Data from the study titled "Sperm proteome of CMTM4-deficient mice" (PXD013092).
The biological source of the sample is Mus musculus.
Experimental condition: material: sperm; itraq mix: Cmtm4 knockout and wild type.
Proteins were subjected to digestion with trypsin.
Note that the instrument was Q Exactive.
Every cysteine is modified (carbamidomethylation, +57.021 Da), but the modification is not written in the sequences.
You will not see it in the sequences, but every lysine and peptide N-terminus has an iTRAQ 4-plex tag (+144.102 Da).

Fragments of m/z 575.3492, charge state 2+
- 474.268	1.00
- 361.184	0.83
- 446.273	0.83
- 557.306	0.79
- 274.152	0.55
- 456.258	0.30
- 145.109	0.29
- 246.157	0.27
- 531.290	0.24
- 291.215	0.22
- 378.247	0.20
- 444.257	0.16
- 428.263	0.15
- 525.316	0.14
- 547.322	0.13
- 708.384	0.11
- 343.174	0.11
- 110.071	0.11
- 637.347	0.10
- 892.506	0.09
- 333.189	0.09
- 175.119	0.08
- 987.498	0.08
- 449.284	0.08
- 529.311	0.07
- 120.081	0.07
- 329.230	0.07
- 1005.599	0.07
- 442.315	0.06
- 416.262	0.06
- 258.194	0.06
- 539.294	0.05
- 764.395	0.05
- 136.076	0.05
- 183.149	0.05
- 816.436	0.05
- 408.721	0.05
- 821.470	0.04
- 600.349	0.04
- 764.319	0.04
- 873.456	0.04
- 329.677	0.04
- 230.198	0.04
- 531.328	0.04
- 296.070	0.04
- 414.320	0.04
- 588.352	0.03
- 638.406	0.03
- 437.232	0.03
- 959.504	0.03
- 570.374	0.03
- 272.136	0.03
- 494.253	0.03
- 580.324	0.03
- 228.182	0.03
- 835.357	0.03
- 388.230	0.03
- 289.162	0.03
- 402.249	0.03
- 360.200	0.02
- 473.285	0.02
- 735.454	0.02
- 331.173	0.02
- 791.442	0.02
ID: IALAGMASK
Posterior probability: 90%
Modifications: only the fixed ones
Monoisotopic mass: 1148.6831 Da
Intensity explained: 17%
Cleavages seen: 8 of 8
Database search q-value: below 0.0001
Protein match: Golgi associated RAB2 interactor family member 4 (Garin4, B7XG49)
Location: 343-351
Species: Mus musculus
Stretches of unproven order: none
Peak annotations: 145.109 whole tag; 230.198 a(1); 258.194 b(1); 291.215 y(1); 329.230 b(2); 378.247 y(2); 414.320 a(3); 442.315 b(3); 449.284 y(3); 570.374 b(5); 580.324 y(4); 637.347 y(5); 708.384 y(6); 821.470 y(7); 892.506 y(8)